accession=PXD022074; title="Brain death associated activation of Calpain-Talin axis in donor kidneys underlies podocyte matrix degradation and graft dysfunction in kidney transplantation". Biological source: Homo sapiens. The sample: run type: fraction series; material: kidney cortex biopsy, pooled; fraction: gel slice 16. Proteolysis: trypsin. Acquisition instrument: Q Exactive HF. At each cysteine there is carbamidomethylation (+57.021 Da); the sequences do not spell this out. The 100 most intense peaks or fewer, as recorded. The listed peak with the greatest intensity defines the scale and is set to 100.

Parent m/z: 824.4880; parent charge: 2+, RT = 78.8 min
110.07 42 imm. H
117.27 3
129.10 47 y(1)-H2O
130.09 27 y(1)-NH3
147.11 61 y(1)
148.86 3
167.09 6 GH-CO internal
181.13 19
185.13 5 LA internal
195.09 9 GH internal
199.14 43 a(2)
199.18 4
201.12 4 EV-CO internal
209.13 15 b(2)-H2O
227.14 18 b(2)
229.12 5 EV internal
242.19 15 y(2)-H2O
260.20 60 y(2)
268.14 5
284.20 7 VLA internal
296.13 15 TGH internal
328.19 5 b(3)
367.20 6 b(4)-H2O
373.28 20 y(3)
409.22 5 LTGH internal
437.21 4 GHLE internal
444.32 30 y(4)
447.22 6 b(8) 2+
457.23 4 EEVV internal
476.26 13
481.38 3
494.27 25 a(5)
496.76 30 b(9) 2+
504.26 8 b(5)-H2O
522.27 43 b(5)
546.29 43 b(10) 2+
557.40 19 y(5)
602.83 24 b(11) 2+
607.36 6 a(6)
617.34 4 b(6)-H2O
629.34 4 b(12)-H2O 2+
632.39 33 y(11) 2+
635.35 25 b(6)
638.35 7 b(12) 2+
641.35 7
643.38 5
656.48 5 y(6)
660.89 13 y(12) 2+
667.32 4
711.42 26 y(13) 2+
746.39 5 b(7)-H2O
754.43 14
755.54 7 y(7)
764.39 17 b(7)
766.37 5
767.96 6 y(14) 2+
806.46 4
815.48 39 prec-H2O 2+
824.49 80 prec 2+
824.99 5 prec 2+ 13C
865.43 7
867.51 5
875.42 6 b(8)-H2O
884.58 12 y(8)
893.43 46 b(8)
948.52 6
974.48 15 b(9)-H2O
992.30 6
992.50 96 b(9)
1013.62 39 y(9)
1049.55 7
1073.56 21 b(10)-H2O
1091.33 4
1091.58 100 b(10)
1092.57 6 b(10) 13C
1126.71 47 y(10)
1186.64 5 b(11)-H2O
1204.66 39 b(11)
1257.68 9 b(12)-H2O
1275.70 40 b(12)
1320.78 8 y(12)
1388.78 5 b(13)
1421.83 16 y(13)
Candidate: [Acetyl]-ALTGHLEEVVLALLK 0.85
Modified residues: acetylation on the N-terminus
Elemental formula: C76H130N18O22
Monoisotopic mass: 1646.9607 Da
Mass error: +0.4 ppm
Explained intensity: 92%
Bonds covered: 14 of 14
Protein: Annexin A1 (ANXA1, P04083)
Position in protein: 99-113
Protein's organism: Homo sapiens
Neutral mass: 1646.961 Da
Order not fixed by the main ion series: none